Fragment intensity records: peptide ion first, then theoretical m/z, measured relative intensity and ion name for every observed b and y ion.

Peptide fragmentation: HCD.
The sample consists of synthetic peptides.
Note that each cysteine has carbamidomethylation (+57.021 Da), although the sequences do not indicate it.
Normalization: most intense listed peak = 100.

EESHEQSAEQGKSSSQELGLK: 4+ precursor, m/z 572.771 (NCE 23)
147.113	4	y1
259.092	1	b2
317.218	9	y3
344.205	2	y6²⁺
421.230	5	y12³⁺
430.302	11	y4
464.244	10	y13³⁺
487.923	8	y14³⁺
514.202	4	b9²⁺
516.934	4	y15³⁺
538.801	2	y10²⁺
559.345	14	y5
567.312	56	y11²⁺
578.231	1	b10²⁺
631.341	70	y12²⁺
677.331	17	y19³⁺
695.862	100	y13²⁺
720.345	3	y20³⁺
731.381	27	y14²⁺
774.897	18	y15²⁺
801.337	4	b15²⁺
827.317	2	b7
861.468	1	y8
898.354	2	b8
948.500	6	y9

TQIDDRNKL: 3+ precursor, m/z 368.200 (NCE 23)
132.102	3	y1
230.114	21	b2
260.197	1	y2
265.674	3	y4²⁺
323.188	36	y5²⁺
343.198	1	b3
374.240	1	y3
380.701	20	y6²⁺
437.243	100	y7²⁺
458.225	2	b4
486.249	1	b8²⁺
501.272	20	y8²⁺
530.341	2	y4
645.368	4	y5
760.395	15	y6
873.479	1	y7

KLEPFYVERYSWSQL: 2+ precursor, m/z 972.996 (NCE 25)
242.186	15	b2
260.160	12	y2
347.193	14	y3
371.229	100	b3
468.282	3	b4
533.272	28	y4
615.350	10	b5
620.304	4	y5
706.864	3	b11²⁺
778.413	13	b6
783.367	5	y6
787.886	26	y12²⁺
799.904	29	b12²⁺
843.420	24	b13²⁺
852.407	20	y13²⁺
877.482	9	b7
907.449	77	b14²⁺
908.949	7	y14²⁺
939.468	14	y7
1006.524	11	b8
1068.511	17	y8
1162.625	4	b9
1167.579	15	y9
1325.689	3	b10
1330.643	9	y10
1412.721	4	b11
1574.764	10	y12

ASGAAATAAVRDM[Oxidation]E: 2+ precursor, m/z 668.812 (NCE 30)
148.060	1	y1
159.076	8	b2
216.098	27	b3
287.135	56	b4
295.096	3	y2
358.172	52	b5
410.123	4	y3
429.209	22	b6
454.711	2	y8²⁺
490.229	1	y9²⁺
521.767	1	b12²⁺
525.748	1	y10²⁺
530.257	10	b7
566.224	30	y4
601.294	13	b8
633.293	1	y13²⁺
665.292	29	y5
672.331	13	b9
736.329	58	y6
771.400	1	b10
807.367	66	y7
908.414	100	y8
927.501	5	b11
979.451	77	y9
1042.528	2	b12
1050.488	45	y10
1121.526	3	y11
1178.547	5	y12

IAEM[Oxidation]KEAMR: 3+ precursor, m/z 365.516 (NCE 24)
175.119	12	y1
185.128	3	b2
377.197	4	y3
391.188	17	y6²⁺
455.710	12	y7²⁺
491.228	100	y8²⁺
506.239	15	y4
634.334	13	y5

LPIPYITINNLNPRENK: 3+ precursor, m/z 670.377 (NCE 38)
147.113	29	y1
211.144	100	b2
261.156	20	y2
324.228	5	b3
390.198	4	y3
549.786	4	y9²⁺
643.352	55	y5
656.852	7	y11²⁺
713.394	5	y12²⁺
757.395	40	y6
843.452	12	y14²⁺
870.479	20	y7
984.522	29	y8
1098.565	34	y9
1211.649	17	y10
1312.697	21	y11
1425.781	13	y12

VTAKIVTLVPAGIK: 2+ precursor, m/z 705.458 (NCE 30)
147.113	11	y1
201.123	8	b2
260.197	3	y2
272.160	2	b3
317.218	9	y3
388.255	3	y4
400.255	23	b4
485.308	100	y5
513.340	52	b5
569.882	16	y11²⁺
575.863	1	b12²⁺
584.377	20	y6
605.400	13	y12²⁺
612.408	19	b6
632.405	1	b13²⁺
655.924	11	y13²⁺
697.461	17	y7
713.456	6	b7
798.508	53	y8
826.540	10	b8
897.577	94	y9
925.608	15	b9
1010.661	56	y10
1093.698	1	b11
1138.756	6	y11
1150.719	4	b12
1209.793	6	y12
1263.803	2	b13

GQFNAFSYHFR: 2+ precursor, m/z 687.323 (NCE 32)
175.119	23	y1
186.087	100	b2
322.187	25	y2
333.156	29	b3
355.174	1	y5²⁺
428.709	5	y6²⁺
447.199	3	b4
459.246	29	y3
464.227	7	y7²⁺
518.236	9	b5
521.249	8	y8²⁺
526.733	2	b9²⁺
594.783	13	y9²⁺
600.267	2	b10²⁺
622.310	26	y4
658.812	1	y10²⁺
665.304	2	b6
709.342	82	y5
752.336	1	b7
856.410	95	y6
927.447	62	y7
1041.490	64	y8
1052.458	8	b9
1188.558	53	y9
1199.527	4	b10

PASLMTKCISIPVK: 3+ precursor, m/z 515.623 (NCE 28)
147.113	43	y1
169.097	29	b2
246.181	5	y2
256.129	15	b3
343.234	54	y3
369.213	9	b4
408.736	19	y7²⁺
445.217	11	b8²⁺
456.318	7	y4
472.784	5	y8²⁺
500.254	10	b5
501.759	11	b9²⁺
523.307	10	y9²⁺
543.350	22	y5
545.275	7	b10²⁺
588.828	19	y10²⁺
601.301	13	b6
601.817	9	b11²⁺
645.370	14	y11²⁺
650.344	10	b12²⁺
656.434	20	y6
688.886	100	y12²⁺
724.404	88	y13²⁺
729.396	10	b7
816.465	31	y7
944.560	5	y8